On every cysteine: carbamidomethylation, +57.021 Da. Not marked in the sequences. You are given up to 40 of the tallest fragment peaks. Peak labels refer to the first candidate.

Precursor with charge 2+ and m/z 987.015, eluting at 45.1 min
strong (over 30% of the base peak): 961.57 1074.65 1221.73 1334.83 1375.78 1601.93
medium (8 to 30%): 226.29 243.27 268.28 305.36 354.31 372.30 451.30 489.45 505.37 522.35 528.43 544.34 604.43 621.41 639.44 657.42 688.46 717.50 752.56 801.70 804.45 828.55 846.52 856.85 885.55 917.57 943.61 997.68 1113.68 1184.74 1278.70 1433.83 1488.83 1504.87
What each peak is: 305.36 (y3+ +ASK); 489.45 (y5+ +AI); 604.43 (y6+ +D); 717.50 (y7+ +I); 846.52 (y8+ +E); 961.57 (y9+ +D); 1074.65 (y10+ +I); 1221.73 (y11+ +F); 1334.83 (y12+ +L); 1433.83 (y13+ +V); 1504.87 (y14+ +A); 1601.93 (y15+ +P); 801.70 (y15++); 372.30 (b3+ +ENQ); 639.44 (b6+ +PAV); 752.56 (b7+ +L); 828.55 (y8-H2O+); 943.61 (y9-H2O+); 226.29 (b2-H2O+); 354.31 (b3-H2O+); 451.30 (b4-H2O+); 522.35 (b5-H2O+); 621.41 (b6-H2O+)
Peptide matches:
1. ENQPAVLFIDEIDAIASK, probability 0.99
Monoisotopic mass: 1972.0153 Da; Matched intensity: 68%; Bonds covered: 12 of 17; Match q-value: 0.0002; Precursor neutral mass: 1972.015 Da; Order not shown by the fragments: E1-Q3, A14-I15, A16-K18

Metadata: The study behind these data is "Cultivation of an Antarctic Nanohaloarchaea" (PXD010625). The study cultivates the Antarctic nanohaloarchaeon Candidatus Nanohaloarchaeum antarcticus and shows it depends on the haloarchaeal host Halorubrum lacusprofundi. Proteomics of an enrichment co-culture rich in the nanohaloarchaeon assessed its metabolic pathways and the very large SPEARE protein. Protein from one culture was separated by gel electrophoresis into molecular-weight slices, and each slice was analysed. The peptides come from proteins digested with trypsin. The mass spectrometer was Orbitrap Fusion Lumos. MS2 resolution: low (0.5 m/z tolerance).